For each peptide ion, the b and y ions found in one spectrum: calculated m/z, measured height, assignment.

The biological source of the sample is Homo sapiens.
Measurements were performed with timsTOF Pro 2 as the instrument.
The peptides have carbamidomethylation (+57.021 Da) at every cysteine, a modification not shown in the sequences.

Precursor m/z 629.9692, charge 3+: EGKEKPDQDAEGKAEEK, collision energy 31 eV
276.155(79) = y(2),
315.166(63) = b(3),
392.695(33) = b(7)^2,
395.701(73) = y(7)^2,
405.198(5) = y(3),
431.219(39) = y(8)^2,
444.209(21) = b(4),
476.235(49) = y(4),
514.238(40) = b(9)^2,
549.757(92) = b(10)^2,
552.762(67) = y(10)^2,
572.304(46) = b(5),
604.330(55) = y(5),
610.276(45) = y(11)^2,
614.278(78) = b(11)^2,
642.789(20) = b(12)^2,
658.802(100) = y(12)^2,
661.352(78) = y(6),
706.836(47) = b(13)^2,
722.849(51) = y(13)^2,
742.355(49) = b(14)^2,
784.384(65) = b(7),
787.371(43) = y(14)^2,
790.394(91) = y(7),
806.876(53) = b(15)^2,
851.418(39) = y(15)^2,
861.431(39) = y(8),
871.397(15) = b(16)^2,
879.929(37) = y(16)^2,
912.442(13) = b(8),
976.458(18) = y(9),
1027.469(31) = b(9),
1098.506(22) = b(10),
1104.517(30) = y(10),
1219.544(12) = y(11),
1227.549(29) = b(11)

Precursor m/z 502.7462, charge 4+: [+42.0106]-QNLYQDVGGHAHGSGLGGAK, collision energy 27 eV
553.279(59) = y(13)^2,
561.267(57) = b(4),
613.283(100) = b(11)^2,
646.352(23) = y(8),
660.326(44) = y(15)^2,
689.325(82) = b(5),
804.352(41) = b(6),
805.887(94) = y(17)^2,
862.429(46) = y(18)^2,
867.403(67) = b(17)^2,
919.451(90) = y(19)^2,
931.432(37) = b(19)^2,
1105.550(62) = y(13)

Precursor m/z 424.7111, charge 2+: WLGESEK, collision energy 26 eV
276.155(11) = y(2),
300.171(6) = b(2),
363.187(14) = y(3),
492.230(10) = y(4),
549.251(100) = y(5),
573.267(8) = b(5),
662.336(94) = y(6),
702.309(7) = b(6)

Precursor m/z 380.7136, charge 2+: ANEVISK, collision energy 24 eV
234.145(41) = y(2),
315.130(33) = b(3),
347.229(51) = y(3),
414.198(28) = b(4),
446.297(44) = y(4),
575.340(100) = y(5),
614.314(20) = b(6),
689.383(58) = y(6)

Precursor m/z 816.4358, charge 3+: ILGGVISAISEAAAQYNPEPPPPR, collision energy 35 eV
282.169(38) = y(5)^2,
341.218(15) = b(4),
369.224(22) = y(3),
395.216(34) = y(7)^2,
440.287(30) = b(5),
452.238(29) = y(8)^2,
466.277(40) = y(4),
533.769(30) = y(9)^2,
553.371(22) = b(6),
563.330(100) = y(5),
597.799(54) = y(10)^2,
633.317(23) = y(11)^2,
640.403(42) = b(7),
692.373(11) = y(6),
711.440(30) = b(8),
789.425(93) = y(7),
812.392(27) = y(15)^2,
824.524(27) = b(9),
868.934(35) = y(16)^2,
903.468(28) = y(8),
904.452(25) = y(17)^2,
911.556(34) = b(10),
1004.510(24) = y(19)^2,
1040.599(14) = b(11),
1066.532(19) = y(9),
1111.066(27) = y(22)^2,
1111.636(21) = b(12),
1182.673(33) = b(13),
1194.590(5) = y(10),
1253.710(12) = b(14),
1265.627(19) = y(11),
1336.664(32) = y(12),
1381.769(24) = b(15)